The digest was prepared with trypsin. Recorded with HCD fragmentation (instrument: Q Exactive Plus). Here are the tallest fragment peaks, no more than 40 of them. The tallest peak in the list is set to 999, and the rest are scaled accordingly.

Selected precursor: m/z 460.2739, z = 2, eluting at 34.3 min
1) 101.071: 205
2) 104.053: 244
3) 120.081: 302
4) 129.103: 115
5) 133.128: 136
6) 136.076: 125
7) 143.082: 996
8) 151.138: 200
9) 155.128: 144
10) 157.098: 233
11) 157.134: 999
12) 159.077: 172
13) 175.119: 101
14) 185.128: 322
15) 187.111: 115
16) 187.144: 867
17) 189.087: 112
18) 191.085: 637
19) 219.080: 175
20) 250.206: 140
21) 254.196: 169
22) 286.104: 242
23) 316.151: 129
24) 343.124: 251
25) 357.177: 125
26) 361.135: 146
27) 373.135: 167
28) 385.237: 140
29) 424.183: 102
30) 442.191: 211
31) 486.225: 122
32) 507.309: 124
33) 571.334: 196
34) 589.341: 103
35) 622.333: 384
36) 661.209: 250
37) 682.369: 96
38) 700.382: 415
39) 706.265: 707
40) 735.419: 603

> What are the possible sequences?
1) ALIDQEVK(+4.03), probability 0.99

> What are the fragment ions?
imm. Q at 101.071, y1-H2O at 133.128, y1 at 151.138, a2 at 157.134, b2 at 185.128, y2 at 250.206, int IDQ at 357.177, int DQE at 373.135, y4 at 507.309, y5 at 622.333, y6 at 735.419

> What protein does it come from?
Acyl-protein thioesterase 1 (LYPLA1, O75608), residues 98 to 105.

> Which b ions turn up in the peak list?
b2.

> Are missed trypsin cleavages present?
No site was missed.

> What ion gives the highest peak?
m/z 157.134 is due to a2, that is, the first 2 residues (AL), charge 1+, minus CO.